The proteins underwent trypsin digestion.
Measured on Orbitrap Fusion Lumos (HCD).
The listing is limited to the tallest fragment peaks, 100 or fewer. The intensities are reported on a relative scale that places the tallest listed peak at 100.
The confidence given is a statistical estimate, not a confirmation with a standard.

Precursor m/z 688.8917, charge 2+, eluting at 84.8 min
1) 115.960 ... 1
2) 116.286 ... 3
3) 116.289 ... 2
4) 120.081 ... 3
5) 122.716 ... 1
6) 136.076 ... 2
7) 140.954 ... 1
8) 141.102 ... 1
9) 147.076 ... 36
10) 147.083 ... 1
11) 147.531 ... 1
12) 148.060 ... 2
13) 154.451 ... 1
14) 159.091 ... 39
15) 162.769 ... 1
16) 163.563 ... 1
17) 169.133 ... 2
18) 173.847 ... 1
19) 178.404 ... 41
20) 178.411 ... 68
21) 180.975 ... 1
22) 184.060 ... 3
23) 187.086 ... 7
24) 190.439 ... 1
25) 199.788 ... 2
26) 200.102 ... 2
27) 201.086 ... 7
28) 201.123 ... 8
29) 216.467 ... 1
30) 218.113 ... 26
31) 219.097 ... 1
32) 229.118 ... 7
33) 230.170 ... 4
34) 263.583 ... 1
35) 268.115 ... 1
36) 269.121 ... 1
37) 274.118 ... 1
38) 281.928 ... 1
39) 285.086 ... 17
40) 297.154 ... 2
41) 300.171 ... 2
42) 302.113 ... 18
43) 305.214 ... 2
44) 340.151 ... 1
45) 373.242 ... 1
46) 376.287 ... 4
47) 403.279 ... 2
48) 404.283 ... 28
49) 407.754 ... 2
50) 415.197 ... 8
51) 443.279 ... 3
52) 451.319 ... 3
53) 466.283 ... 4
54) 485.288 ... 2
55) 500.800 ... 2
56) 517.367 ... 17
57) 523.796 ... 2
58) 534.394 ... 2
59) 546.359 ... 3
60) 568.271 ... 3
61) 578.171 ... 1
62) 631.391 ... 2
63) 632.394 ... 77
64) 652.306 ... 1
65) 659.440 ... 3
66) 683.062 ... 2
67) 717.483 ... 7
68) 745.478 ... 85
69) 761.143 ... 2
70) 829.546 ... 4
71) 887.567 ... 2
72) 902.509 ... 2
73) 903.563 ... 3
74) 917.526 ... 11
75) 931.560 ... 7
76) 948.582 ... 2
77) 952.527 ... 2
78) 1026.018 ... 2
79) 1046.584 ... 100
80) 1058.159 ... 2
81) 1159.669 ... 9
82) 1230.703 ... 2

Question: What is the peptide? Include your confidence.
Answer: [TMTpro]-VIDLWDLAQ
ID confidence: 99%

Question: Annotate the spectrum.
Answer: y1 147.076 | y2 218.113 | b1 404.283 | b2 517.367 | b3 632.394 | b4 745.478 | b5 931.560 | b6 1046.584 | b7 1159.669 | b8 1230.703 | y2-H2O 200.102 | y2-NH3 201.086 | a1 376.287 | a4 717.483 | a5 903.563 | int ID-CO 201.123 | int ID 229.118 | int WD-CO 274.118 | int LW 300.171 | int WD 302.113 | int DLW 415.197 | immonium W 159.091 | intact tag 305.214